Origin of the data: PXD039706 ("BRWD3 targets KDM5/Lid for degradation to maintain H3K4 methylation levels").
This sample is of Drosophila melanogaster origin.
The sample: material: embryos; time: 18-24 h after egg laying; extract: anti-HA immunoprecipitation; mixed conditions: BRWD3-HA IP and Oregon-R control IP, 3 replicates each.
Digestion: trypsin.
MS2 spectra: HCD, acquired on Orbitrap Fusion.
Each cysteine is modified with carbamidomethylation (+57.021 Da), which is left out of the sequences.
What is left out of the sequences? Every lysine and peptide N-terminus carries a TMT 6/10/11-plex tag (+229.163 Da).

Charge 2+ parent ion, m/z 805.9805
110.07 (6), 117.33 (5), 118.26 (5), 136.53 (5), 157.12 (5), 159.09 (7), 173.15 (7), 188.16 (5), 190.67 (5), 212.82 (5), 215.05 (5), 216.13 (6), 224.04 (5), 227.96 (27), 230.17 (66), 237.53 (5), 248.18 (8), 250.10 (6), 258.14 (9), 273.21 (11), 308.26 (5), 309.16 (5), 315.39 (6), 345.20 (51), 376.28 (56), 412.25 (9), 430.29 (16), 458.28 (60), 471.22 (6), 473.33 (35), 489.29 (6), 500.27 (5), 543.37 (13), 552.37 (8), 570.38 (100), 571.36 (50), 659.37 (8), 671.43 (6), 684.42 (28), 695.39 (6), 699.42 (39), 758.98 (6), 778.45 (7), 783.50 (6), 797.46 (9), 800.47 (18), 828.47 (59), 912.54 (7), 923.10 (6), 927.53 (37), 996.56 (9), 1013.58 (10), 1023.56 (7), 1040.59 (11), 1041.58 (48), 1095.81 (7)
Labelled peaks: y1 +K at 376.28 | y2 +P at 473.33 | y3 +P at 570.38 | y4 +N at 684.42 | y5 +V at 783.50 | y6 +Q(deam) at 912.54 | y7 +Q at 1040.59 | b1 +D at 345.20 | b2 +L at 458.28 | b3 +L at 571.36 | b4 +Q at 699.42 | b5 +Q(deam) at 828.47 | b6 +V at 927.53 | b7 +N at 1041.58 | y3-H2O at 552.37 | b7-H2O at 1023.56 | a2 at 430.29 | a3 at 543.37 | a4 at 671.43 | a5 at 800.47 | a7 at 1013.58 | precursor-NH3++ at 797.46 | internal NPP at 309.16 | internal QQ(deam)VN at 471.22 | intact tag at 230.17
Candidate: DLLQQ(deam)VNPPK (high)
Modified residues: deamidation on Q5
Error: +1.2 ppm
Bond coverage: 9 of 9
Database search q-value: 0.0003